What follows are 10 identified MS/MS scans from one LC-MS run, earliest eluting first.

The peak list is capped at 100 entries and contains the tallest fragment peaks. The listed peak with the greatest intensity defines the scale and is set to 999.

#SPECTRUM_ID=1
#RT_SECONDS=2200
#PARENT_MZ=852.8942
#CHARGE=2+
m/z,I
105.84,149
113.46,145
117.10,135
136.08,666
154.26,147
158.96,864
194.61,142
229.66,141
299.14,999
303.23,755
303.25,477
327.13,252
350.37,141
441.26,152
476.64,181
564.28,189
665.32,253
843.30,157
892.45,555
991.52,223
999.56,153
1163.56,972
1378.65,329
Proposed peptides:
1) YYSQGDVNLTGSTGSR [90%]
Precursor mass error: -0.7 ppm; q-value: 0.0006; Order not fixed by the main ion series: S3-Q4, G5-D6, N8-L9, G11-R16
Fragment ions: 564.28 = y_6; 665.32 = y_7; 892.45 = y_9; 991.52 = y_10; 1163.56 = y_12; 1378.65 = y_14; 327.13 = b_2; 299.14 = a_2; 136.08 = Y immonium

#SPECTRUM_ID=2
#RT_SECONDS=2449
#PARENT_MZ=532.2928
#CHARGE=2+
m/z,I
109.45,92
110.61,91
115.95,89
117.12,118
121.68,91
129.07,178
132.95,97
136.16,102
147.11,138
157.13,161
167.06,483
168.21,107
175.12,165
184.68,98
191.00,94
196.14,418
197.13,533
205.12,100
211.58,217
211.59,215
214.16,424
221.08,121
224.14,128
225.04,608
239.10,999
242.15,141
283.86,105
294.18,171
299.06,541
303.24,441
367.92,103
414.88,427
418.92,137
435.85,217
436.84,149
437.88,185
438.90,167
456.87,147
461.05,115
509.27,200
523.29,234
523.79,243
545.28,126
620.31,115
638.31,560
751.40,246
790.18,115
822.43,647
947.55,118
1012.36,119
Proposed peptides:
1) QIALESQFK [99%]
Precursor mass error: +0.1 ppm; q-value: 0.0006; Order not fixed by the main ion series: Q1-I2, S6-Q7
Fragment ions: 147.11 = y_1; 294.18 = y_2; 509.27 = y_4; 638.31 = y_5; 751.40 = y_6; 822.43 = y_7; 242.15 = b_2; 620.31 = y_5-18; 224.14 = b_2-18; 214.16 = a_2; 523.29 = precursor-18^2; 523.79 = precursor-18^2 M+1

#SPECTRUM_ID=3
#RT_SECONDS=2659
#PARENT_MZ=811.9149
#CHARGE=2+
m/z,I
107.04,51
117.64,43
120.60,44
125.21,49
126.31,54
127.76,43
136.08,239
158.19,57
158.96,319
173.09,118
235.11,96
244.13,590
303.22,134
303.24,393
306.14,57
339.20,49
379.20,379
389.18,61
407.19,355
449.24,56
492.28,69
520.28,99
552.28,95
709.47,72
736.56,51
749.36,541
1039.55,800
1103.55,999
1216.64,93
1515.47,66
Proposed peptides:
1) TAAYIPIQEM[Oxidation]SINR [85%]
2) another sequence or form [15%]
Precursor mass error: +1.1 ppm; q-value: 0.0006; Order not fixed by the main ion series: T1-A2, P6-R14
Fragment ions: 1103.55 = y_9; 552.28 = y_9^2; 1216.64 = y_10; 173.09 = b_2; 244.13 = b_3; 407.19 = b_4; 520.28 = b_5; 1039.55 = y_9-64; 389.18 = b_4-18; 379.20 = a_4; 492.28 = a_5; 235.11 = internal AY; 306.14 = internal AAY; 339.20 = internal PIQ; 136.08 = Y immonium

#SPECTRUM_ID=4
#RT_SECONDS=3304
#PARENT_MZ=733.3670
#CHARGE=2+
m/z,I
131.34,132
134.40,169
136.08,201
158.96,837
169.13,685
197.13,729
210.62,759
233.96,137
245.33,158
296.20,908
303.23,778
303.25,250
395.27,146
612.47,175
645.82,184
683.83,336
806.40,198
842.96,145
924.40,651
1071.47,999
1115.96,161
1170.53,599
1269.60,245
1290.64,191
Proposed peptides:
1) VPVVFGC[Carbamidomethyl]WTSASR [90%]
Precursor mass error: +0.7 ppm; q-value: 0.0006; Order not fixed by the main ion series: G6-R13
Fragment ions: 924.40 = y_8; 1071.47 = y_9; 1170.53 = y_10; 1269.60 = y_11; 683.83 = y_12^2; 197.13 = b_2; 296.20 = b_3; 395.27 = b_4; 169.13 = a_2

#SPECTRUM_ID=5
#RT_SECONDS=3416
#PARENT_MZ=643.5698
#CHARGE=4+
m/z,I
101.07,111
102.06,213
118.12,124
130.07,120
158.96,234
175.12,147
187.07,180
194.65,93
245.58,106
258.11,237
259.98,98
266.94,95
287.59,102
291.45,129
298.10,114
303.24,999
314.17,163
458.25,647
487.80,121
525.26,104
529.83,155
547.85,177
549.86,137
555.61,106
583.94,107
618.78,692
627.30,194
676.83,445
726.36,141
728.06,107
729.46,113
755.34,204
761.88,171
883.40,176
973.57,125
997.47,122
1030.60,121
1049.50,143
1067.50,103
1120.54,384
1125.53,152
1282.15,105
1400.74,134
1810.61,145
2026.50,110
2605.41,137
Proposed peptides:
1) IPHLSWEGEAVVQEIQC[Carbamidomethyl]HPWR [90%]
Precursor mass error: +0.5 ppm; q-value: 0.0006; Order not fixed by the main ion series: I1-E9, E14-I15, C17-H18, P19-W20
Fragment ions: 175.12 = y_1; 458.25 = y_3; 755.34 = y_5; 883.40 = y_6; 1125.53 = y_8; 627.30 = y_9^2; 676.83 = y_10^2; 726.36 = y_11^2; 761.88 = y_12^2; 1049.50 = b_9; 525.26 = b_9^2; 1120.54 = b_10; 618.78 = y_9-17^2; 187.07 = internal EG; 258.11 = internal QE; 101.07 = Q immonium; 102.06 = E immonium

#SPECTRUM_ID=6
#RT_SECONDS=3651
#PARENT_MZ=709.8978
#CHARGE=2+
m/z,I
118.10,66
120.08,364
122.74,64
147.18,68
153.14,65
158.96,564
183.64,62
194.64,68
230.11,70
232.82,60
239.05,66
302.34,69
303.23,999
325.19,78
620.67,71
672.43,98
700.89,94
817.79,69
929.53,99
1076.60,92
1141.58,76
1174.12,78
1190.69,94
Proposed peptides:
1) QTLFEQADIILK [90%]
Precursor mass error: -0.4 ppm; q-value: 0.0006; Order not fixed by the main ion series: Q1-T2, E5-Q6, A7-K12
Fragment ions: 672.43 = y_6; 929.53 = y_8; 1076.60 = y_9; 230.11 = b_2; 325.19 = b_3-18; 1141.58 = b_10-18; 700.89 = precursor-18^2; 120.08 = F immonium

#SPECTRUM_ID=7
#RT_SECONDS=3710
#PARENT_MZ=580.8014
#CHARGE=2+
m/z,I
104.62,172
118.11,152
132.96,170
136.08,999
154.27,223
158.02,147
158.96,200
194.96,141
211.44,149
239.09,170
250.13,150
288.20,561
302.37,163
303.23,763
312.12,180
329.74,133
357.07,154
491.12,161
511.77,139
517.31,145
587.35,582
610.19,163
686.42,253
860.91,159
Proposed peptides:
1) [Gln->pyro-Glu]-QEAYVAIDLR [90%]
Precursor mass error: +0.8 ppm; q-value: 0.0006; Order not fixed by the main ion series: Q1-A3, A6-D8, L9-R10
Fragment ions: 288.20 = y_2; 587.35 = y_5; 686.42 = y_6; 312.12 = b_3; 136.08 = Y immonium

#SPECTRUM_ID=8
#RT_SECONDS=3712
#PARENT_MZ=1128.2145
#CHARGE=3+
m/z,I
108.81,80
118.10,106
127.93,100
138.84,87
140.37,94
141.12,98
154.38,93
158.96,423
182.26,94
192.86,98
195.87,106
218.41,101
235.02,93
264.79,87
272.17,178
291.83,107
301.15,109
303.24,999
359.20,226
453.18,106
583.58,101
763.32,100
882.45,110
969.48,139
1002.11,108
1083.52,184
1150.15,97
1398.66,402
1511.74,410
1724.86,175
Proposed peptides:
1) AAEYM[Oxidation]THAPLGSLNSVGGVITDVNSFNYVSPR [90%]
Precursor mass error: -2.4 ppm; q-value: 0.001; Order not fixed by the main ion series: A1-V16, G17-V19, T21-V23, F26-V29, P31-R32
Fragment ions: 272.17 = y_2; 359.20 = y_3; 882.45 = y_7; 969.48 = y_8; 1083.52 = y_9; 1398.66 = y_12; 1511.74 = y_13; 1724.86 = y_16; 301.15 = internal NSV

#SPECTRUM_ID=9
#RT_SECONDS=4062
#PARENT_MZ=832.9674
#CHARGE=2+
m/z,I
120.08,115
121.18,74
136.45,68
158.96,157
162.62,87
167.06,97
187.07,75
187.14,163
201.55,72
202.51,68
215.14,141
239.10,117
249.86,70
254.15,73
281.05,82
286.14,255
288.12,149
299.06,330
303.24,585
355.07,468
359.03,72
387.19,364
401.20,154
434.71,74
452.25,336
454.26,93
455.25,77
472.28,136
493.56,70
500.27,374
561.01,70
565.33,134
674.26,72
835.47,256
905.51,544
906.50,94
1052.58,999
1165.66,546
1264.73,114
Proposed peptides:
1) LTGEVIFAPTAIFGTK [90%]
Precursor mass error: +1.0 ppm; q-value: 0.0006; Order not fixed by the main ion series: L1-T2, G3-E4, A8-A11, F13-K16
Fragment ions: 452.25 = y_4; 565.33 = y_5; 905.51 = y_9; 1052.58 = y_10; 1165.66 = y_11; 1264.73 = y_12; 215.14 = b_2; 401.20 = b_4; 500.27 = b_5; 254.15 = b_3-18; 187.14 = a_2; 472.28 = a_5; 187.07 = internal GE; 286.14 = internal GEV; 288.12 = internal TGE; 387.19 = internal TGEV; 120.08 = F immonium

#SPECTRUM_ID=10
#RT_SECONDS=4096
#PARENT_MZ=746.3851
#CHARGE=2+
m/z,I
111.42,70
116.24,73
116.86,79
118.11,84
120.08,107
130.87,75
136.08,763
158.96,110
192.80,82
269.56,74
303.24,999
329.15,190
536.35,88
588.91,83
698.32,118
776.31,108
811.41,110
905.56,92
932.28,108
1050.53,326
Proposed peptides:
1) IANFDHLPAALYF [90%]
Precursor mass error: -0.1 ppm; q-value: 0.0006; Order not fixed by the main ion series: I1-H6, P8-A10, Y12-F13
Fragment ions: 329.15 = y_2; 698.32 = b_6; 811.41 = b_7; 1050.53 = b_10; 120.08 = F immonium; 136.08 = Y immonium

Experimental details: The biological source of the sample is Synechocystis sp. PCC 6803. Conditions of this sample: strain: FLAG-ChlG/ΔchlG/ΔhliC; genotype: FLAG-tagged ChlG, chlG deletion, hliC knockout; material: thylakoid membranes; treatment: high light (300 µmol photons m-2 s-1); time: 2 h high light; medium: BG11; extract: anti-FLAG pulldown of FLAG-ChlG complexes. The peptides come from proteins digested with trypsin. Acquisition was done on Q Exactive HF.